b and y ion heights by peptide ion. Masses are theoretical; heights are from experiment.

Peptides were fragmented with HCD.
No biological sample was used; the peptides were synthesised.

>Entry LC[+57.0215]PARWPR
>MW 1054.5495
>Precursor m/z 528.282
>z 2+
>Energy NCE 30
m/z	Relative	Annotation
175.119	43	y1
272.172	20	y2
274.122	74	b2
391.725	100	y6^2
441.226	2	b7^2
442.212	2	b4
458.251	17	y3
471.740	45	y7^2
598.313	22	b5
685.389	2	y5
782.442	64	y6
784.392	10	b6
881.445	11	b7
942.473	2	y7

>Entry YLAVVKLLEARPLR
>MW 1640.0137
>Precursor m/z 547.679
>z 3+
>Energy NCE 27
m/z	Relative	Annotation
175.119	1	y1
277.155	21	b2
306.701	18	y5^2
348.192	13	b3
371.222	1	y6^2
385.256	1	y3
427.764	2	y7^2
447.260	4	b4
484.306	6	y8^2
546.329	1	b5
548.353	65	y9^2
597.888	35	y10^2
612.394	1	y5
628.890	1	b11^2
647.422	25	y11^2
674.424	3	b6
682.940	100	y12^2
733.958	1	b13^2
739.482	9	y13^2
787.508	1	b7
900.592	1	b8
967.605	1	y8
1029.634	2	b9

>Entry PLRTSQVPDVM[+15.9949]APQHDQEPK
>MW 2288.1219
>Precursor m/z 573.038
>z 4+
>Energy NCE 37
m/z	Relative	Annotation
147.113	13	y1
187.108	5	y3^2
211.144	3	b2
244.166	51	y2
278.166	4	b5^2
342.195	28	b6^2
367.245	5	b3
377.180	2	y6^2
391.730	3	b7^2
468.293	3	b4
489.736	14	y8^2
501.267	7	y4
503.233	9	y13^3
525.254	7	y9^2
555.325	13	b5
598.772	7	y10^2
616.294	15	y5
648.306	7	y11^2
683.383	100	b6
705.820	14	y12^2
731.364	3	y19^3
753.353	14	y6
782.452	16	b7
881.411	3	y7
978.464	37	y8
1049.501	12	y9

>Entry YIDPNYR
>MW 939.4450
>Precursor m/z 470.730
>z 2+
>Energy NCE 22
m/z	Relative	Annotation
175.119	1	y1
275.143	3	y4^2
277.155	28	b2
332.656	4	y5^2
338.182	1	y2
389.198	1	y6^2
392.182	16	b3
452.225	1	y3
549.278	55	y4
664.305	100	y5
777.389	8	y6

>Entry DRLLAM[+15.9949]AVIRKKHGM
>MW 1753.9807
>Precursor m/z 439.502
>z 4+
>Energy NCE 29
m/z	Relative	Annotation
150.058	11	y1
207.080	3	y2
249.655	2	b4^2
272.135	10	b2
285.174	3	b5^2
344.139	13	y3
347.211	2	y9^3
358.692	8	b6^2
378.719	1	y6^2
385.219	48	b3
394.210	1	b7^2
396.223	8	y10^3
419.902	9	y11^3
435.261	14	y7^2
457.597	2	y12^3
472.234	2	y4
484.795	27	y8^2
498.303	53	b4
520.313	100	y9^2
569.341	59	b5
593.831	72	y10^2
600.329	2	y5
629.350	33	y11^2
716.376	4	b6
787.413	2	b7
869.514	1	y7